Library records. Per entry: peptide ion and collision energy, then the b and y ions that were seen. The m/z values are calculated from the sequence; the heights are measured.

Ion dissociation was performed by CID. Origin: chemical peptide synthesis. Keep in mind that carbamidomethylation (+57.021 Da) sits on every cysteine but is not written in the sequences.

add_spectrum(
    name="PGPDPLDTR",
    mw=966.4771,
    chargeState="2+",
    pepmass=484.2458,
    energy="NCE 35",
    ms2=[(155.0815,4,"b2"),(175.1190,2,"y1"),(276.1666,100,"y2"),(301.1689,1,"y5²⁺"),(367.1612,80,"b4"),(407.2087,25,"y7²⁺"),(435.7194,7,"y8²⁺"),(577.2980,1,"b6"),(601.3304,96,"y5"),(692.3250,100,"b7"),(716.3574,2,"y6"),(813.4101,9,"y7"),(870.4316,7,"y8")]
)

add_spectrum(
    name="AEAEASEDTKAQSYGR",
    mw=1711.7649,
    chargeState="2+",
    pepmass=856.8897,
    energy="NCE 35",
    ms2=[(455.7407,6,"y8²⁺"),(472.2038,12,"b5"),(482.2358,50,"y4"),(559.2358,6,"b6"),(610.2944,31,"y5"),(656.8101,44,"y12²⁺"),(681.3315,62,"y6"),(688.2784,19,"b7"),(721.3313,12,"y13²⁺"),(741.3232,19,"b14²⁺"),(756.8499,75,"y14²⁺"),(769.8339,6,"b15²⁺"),(803.3054,56,"b8"),(809.4265,25,"y7"),(821.3712,100,"y15²⁺"),(904.3530,12,"b9"),(910.4741,50,"y8"),(1025.5011,44,"y9"),(1103.4851,12,"b11"),(1154.5437,25,"y10"),(1231.5437,19,"b12"),(1241.5757,44,"y11"),(1312.6128,19,"y12")]
)

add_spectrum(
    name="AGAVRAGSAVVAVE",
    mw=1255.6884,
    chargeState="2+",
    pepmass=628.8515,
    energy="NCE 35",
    ms2=[(247.1288,10,"y2"),(318.1660,6,"y3"),(417.2344,9,"y4"),(420.7379,1,"b10²⁺"),(455.2725,3,"b5"),(470.2722,11,"b11²⁺"),(505.7907,100,"b12²⁺"),(516.3028,4,"y5"),(526.3096,6,"b6"),(555.3250,89,"b13²⁺"),(564.8222,3,"y12²⁺"),(583.3311,5,"b7"),(587.3399,3,"y6"),(593.3329,4,"y13²⁺"),(670.3631,3,"b8"),(674.3719,1,"y7"),(741.4002,6,"b9"),(840.4686,21,"b10"),(939.5370,28,"b11"),(1010.5742,29,"b12"),(1109.6426,3,"b13")]
)

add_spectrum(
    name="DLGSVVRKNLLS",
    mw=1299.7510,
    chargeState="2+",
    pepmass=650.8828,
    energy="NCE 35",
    ms2=[(219.1339,1,"y2"),(229.1183,13,"b2"),(286.1397,8,"b3"),(373.1718,9,"b4"),(428.2560,3,"b8²⁺"),(446.2609,2,"y4"),(464.8005,3,"y8²⁺"),(472.2402,5,"b5"),(485.2774,11,"b9²⁺"),(508.3166,8,"y9²⁺"),(536.8273,35,"y10²⁺"),(541.8195,23,"b10²⁺"),(571.3086,5,"b6"),(574.3559,5,"y5"),(593.3693,100,"y11²⁺"),(598.3615,47,"b11²⁺"),(727.4097,14,"b7"),(730.4570,12,"y6"),(829.5254,21,"y7"),(855.5047,21,"b8"),(928.5938,8,"y8"),(969.5476,7,"b9"),(1015.6259,3,"y9"),(1072.6473,11,"y10"),(1082.6317,4,"b10")]
)

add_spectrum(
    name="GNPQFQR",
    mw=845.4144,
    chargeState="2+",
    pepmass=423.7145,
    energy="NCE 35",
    ms2=[(172.0717,4,"b2"),(175.1190,1,"y1"),(303.1775,2,"y2"),(338.1823,100,"y5²⁺"),(450.2459,4,"y3"),(675.3573,17,"y5")]
)

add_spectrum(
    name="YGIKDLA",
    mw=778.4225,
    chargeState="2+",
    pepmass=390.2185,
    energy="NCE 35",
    ms2=[(203.1390,5,"y2"),(221.0921,49,"b2"),(280.1761,3,"y5²⁺"),(289.1526,7,"b5²⁺"),(318.1660,3,"y3"),(334.1761,16,"b3"),(345.6947,30,"b6²⁺"),(446.2609,56,"y4"),(462.2711,3,"b4"),(559.3450,83,"y5"),(577.2980,15,"b5"),(616.3665,76,"y6"),(690.3821,100,"b6")]
)

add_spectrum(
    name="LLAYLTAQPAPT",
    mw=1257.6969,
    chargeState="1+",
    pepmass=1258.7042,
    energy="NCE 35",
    ms2=[(385.2082,2,"y4"),(461.2758,3,"b4"),(513.2667,9,"y5"),(574.3599,6,"b5"),(584.3038,2,"y6"),(675.4076,6,"b6"),(685.3515,5,"y7"),(746.4447,16,"b7"),(798.4356,4,"y8"),(874.5033,100,"b8"),(961.4989,3,"y9"),(971.5560,5,"b9"),(1032.5360,2,"y10"),(1042.5931,43,"b10"),(1139.6459,4,"b11")]
)

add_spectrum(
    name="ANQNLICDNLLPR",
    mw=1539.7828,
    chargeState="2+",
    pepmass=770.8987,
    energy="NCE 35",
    ms2=[(272.1717,75,"y2"),(314.1459,3,"b3"),(364.2085,3,"y6²⁺"),(385.2558,40,"y3"),(428.1888,6,"b4"),(498.3398,8,"y4"),(541.2729,23,"b5"),(612.3828,13,"y5"),(654.3569,19,"b6"),(678.3586,22,"y11²⁺"),(727.4097,21,"y6"),(735.3801,4,"y12²⁺"),(814.3876,5,"b7"),(887.4404,90,"y7"),(929.4146,9,"b8"),(1000.5244,73,"y8"),(1043.4575,3,"b9"),(1113.6085,13,"y9"),(1156.5415,38,"b10"),(1227.6514,19,"y10"),(1269.6256,100,"b11"),(1366.6783,3,"b12")]
)

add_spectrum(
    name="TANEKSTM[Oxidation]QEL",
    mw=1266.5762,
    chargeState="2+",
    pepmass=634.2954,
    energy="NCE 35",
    ms2=[(261.1445,2,"y2"),(287.1350,2,"b3"),(389.2031,9,"y3"),(416.1776,9,"b4"),(504.2267,9,"b9²⁺"),(536.2385,6,"y4"),(544.2725,12,"b5"),(548.2530,22,"y9²⁺"),(568.7480,100,"b10²⁺"),(583.7715,4,"y10²⁺"),(724.3182,9,"y6"),(732.3522,6,"b7"),(852.4131,10,"y7"),(879.3876,24,"b8"),(981.4557,4,"y8"),(1007.4462,12,"b9"),(1095.4987,7,"y9"),(1136.4888,2,"b10")]
)